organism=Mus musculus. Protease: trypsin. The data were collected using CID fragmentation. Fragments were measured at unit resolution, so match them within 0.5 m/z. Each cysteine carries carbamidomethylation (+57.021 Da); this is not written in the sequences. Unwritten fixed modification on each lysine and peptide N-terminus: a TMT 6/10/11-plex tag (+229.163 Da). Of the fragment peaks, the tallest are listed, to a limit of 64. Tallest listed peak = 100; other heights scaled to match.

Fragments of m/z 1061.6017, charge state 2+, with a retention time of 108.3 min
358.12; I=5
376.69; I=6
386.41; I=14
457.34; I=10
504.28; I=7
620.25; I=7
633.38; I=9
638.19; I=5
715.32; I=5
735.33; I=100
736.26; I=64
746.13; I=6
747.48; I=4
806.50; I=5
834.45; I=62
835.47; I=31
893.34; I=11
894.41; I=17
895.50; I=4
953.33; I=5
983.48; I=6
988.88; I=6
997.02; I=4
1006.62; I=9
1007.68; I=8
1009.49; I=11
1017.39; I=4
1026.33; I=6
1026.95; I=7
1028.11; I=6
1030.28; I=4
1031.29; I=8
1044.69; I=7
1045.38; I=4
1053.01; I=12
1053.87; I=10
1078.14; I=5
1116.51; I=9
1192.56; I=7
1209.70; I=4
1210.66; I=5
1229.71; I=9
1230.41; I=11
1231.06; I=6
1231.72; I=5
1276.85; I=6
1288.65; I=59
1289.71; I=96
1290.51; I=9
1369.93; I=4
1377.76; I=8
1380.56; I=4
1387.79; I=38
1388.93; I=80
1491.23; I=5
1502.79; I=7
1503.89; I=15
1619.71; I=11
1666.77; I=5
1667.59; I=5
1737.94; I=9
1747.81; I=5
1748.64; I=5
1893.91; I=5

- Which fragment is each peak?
  y2 = 504.28, y3 = 633.38, y5 = 893.34, y6 = 1006.62, y9 = 1288.65, y10 = 1387.79, y11 = 1502.79, b2 = 386.41, b3 = 457.34, b4 = 620.25, b5 = 735.33, b6 = 834.45, b8 = 1045.38, b9 = 1116.51, b10 = 1229.71, y10-H2O = 1369.93, a6 = 806.50, b6 13C = 835.47

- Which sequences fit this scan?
  GVAYDVPNAIFLEQK
ID confidence: 0.99

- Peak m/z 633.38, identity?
  The ion y3 gives the peak at m/z 633.38; it corresponds to the last 3 residues (EQK), charge 1+.